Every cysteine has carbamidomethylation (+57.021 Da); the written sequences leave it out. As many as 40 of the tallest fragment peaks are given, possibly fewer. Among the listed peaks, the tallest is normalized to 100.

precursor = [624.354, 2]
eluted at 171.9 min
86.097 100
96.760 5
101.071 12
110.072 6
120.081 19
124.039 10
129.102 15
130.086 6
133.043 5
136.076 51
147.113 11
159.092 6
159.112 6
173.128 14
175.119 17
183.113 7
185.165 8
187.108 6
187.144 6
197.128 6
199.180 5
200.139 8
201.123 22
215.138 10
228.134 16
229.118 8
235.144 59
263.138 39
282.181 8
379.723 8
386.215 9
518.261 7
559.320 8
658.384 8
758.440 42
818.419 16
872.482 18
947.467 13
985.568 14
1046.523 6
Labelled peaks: 147.113 -> y1 +K | 758.440 -> y8 | 379.723 -> y8^2+ | 872.482 -> y9 +N | 985.568 -> y10 +I | 263.138 -> b2 +YV | 129.102 -> y1-H2O | 130.086 -> y1-NH3 | 235.144 -> a2 | 200.139 -> IN-CO internal | 228.134 -> IN internal | 86.097 -> immonium L/I | 136.076 -> immonium Y
Possible identities: {"YVINPSGGLISK": "90%"}
Modifications: none; Calculated mass: 1246.6921 Da; Bonds covered: 4 of 11; Measured neutral mass: 1246.693 Da; Residues whose order the peaks leave open: Y1-V2, P5-S11
Likely interfering peptide: LSVECVELAAR [z=2] - 175.119 -> y1 | 201.123 -> b2 | 559.320 -> y5 | 658.384 -> y6 | 818.419 -> y7 | 1046.523 -> y9

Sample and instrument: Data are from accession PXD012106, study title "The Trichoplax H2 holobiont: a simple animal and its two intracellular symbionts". Species sampled: Trichoplax sp. H2. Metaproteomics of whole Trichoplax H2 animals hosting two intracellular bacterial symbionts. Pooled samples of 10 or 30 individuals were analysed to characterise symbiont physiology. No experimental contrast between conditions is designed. Recorded for this sample: material: whole animals. The digest was prepared with trypsin. Tandem mass spectra were obtained on Q Exactive by means of HCD fragmentation.